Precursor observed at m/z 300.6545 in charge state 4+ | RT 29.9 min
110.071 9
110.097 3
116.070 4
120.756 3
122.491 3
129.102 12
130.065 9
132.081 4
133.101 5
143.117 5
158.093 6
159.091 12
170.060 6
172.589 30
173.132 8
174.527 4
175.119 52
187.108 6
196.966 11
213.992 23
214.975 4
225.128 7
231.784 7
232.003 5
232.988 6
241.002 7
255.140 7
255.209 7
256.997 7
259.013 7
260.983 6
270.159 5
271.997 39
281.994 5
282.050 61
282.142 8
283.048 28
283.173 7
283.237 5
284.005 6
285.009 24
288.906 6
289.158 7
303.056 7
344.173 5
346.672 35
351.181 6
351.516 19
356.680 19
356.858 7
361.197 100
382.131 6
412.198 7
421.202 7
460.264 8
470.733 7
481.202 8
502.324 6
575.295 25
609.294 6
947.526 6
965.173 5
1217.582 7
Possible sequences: {"MKVEHDVWR": "firm"}
Precursor error: -2.3 ppm | Protein match: Centrosomal protein of 83 kDa (CEP83, Q9Y592) | Residues: 411-419 | Species: Homo sapiens | Order not fixed by the main ion series: none
Fragment matches: 110.071 -> immonium H, 158.093 -> y1-NH3, 159.091 -> immonium W, 172.589 -> y2-NH3^2, 175.119 -> y1, 344.173 -> y2-NH3, 356.680 -> y5^2, 356.858 -> y8^3, 361.197 -> y2, 412.198 -> y6-H2O^2, 421.202 -> y6^2, 460.264 -> y3, 470.733 -> y7^2, 481.202 -> int. VEHD, 575.295 -> y4

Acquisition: The sample was prepared from Homo sapiens. The digesting enzyme was trypsin. Fragmentation mode: HCD.